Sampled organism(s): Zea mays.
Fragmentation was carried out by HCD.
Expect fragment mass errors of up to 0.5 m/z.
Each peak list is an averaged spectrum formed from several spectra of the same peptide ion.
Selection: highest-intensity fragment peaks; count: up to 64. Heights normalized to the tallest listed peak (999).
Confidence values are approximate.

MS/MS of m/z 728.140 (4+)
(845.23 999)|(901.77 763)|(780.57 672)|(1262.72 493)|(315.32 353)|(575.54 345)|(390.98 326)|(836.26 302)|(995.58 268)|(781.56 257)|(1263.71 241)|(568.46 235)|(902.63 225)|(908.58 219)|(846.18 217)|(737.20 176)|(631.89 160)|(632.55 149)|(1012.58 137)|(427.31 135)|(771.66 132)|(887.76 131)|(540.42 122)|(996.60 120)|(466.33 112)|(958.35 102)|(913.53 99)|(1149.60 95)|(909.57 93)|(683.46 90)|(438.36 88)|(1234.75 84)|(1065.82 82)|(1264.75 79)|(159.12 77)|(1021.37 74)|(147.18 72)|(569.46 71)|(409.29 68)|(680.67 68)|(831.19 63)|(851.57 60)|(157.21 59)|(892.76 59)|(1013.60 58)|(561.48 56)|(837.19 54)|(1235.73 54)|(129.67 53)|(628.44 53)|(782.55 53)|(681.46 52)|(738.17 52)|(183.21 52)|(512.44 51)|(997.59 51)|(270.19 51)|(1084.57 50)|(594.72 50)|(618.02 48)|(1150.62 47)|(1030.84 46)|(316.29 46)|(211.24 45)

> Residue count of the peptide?
It has 29 residues.

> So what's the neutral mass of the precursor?
2908.531 Da, i.e. (m/z − 1.00728) × 4.

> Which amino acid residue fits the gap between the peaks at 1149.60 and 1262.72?
The spacing comes out at 113.12. That corresponds to leucine or isoleucine (L/I), residue mass 113.08.

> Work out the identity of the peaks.
147.18 y1+; 315.32 y3+; 568.46 y6+; 683.46 y7+; 390.98 y8++; 851.57 y9+; 908.58 y10+; 995.58 y11+; 628.44 b6+; 913.53 b9+; 1012.58 b10+; 1149.60 b11+; 575.54 b11++; 1262.72 b12+; 631.89 b12++; 680.67 b13++; 737.20 b14++; 845.23 b16++; 901.77 b17++; 958.35 b18++; 1065.82 b21++; 771.66 b15-H2O++; 836.26 b16-H2O++; 157.21 a2+; 1234.75 a12+; 780.57 y8+ or b15++; 569.46 y6+ iso1; 909.57 y10+ iso1; 996.60 y11+ iso1; 1013.60 b10+ iso1; 1150.62 b11+ iso1; 1263.71 b12+ iso1

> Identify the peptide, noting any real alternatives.
ALGDRDVGEVHIPLSELLSGAPDGPVPAK (confidence 99%)

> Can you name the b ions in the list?
b6, b9, b10, b11, b12, b13, b14, b16, b17, b18 and b21.

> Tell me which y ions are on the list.
y1, y3, y6, y7, y8, y9, y10 and y11.

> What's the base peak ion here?
The signal at m/z 845.23 is annotated b16++: the first 16 residues (ALGDRDVGEVHIPLSE), charge 2+.